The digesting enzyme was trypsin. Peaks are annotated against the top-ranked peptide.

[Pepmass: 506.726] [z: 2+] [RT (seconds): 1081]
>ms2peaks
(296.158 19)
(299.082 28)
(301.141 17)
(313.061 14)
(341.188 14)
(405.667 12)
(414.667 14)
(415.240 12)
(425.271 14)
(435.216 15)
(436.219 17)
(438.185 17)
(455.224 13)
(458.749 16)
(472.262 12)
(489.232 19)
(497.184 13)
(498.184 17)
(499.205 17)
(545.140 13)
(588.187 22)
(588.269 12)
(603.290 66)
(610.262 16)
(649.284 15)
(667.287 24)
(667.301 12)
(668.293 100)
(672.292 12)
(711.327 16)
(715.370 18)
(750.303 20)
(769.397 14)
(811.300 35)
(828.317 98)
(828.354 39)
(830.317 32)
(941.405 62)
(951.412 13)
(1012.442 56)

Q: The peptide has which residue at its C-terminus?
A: Arginine, i.e. R.

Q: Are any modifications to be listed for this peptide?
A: Yes. To report: carbamidomethylation on C3 and phosphorylation on Y4.

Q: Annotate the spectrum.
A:
668.293,y4
828.317,y5
414.667,y5++
941.405,y6
588.187,b4
811.300,y5-NH3
1012.442,precursor

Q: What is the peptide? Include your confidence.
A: ALC[+57.0215]Y[+79.9663]IHR
Reliability: 98%
Also possible: none

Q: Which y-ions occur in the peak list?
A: y4, y5 and y6.

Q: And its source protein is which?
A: General transcription factor IIH subunit 3 (GTF2H3, Q13889), residues 140 to 146.

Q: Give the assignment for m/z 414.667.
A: The ion y5++ gives the peak at m/z 414.667; it corresponds to the last 5 residues (CYIHR), charge 2+.

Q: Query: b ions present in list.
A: b4.